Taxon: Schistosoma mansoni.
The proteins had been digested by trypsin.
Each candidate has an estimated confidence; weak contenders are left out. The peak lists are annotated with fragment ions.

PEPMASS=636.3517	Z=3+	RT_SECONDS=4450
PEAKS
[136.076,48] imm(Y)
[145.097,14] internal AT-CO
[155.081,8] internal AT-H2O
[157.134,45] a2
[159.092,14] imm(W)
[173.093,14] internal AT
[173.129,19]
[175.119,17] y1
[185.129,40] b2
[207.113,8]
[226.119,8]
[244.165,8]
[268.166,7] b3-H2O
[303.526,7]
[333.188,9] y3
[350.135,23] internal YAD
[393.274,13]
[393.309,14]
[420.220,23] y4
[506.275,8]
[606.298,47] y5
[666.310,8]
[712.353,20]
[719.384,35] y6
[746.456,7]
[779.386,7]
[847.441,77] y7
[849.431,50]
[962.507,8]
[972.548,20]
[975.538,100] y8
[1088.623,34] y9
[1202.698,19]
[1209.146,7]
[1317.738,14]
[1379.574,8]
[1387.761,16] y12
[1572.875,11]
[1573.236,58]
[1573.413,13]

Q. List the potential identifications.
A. IATAYADLIKQLWSGTR
Estimated probability: 99%

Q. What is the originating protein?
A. Ubiquitin carboxyl-terminal hydrolase (A0A3Q0KLB4), residues 309 to 325.

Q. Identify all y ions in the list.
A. y1, y3, y4, y5, y6, y7, y8, y9 and y12.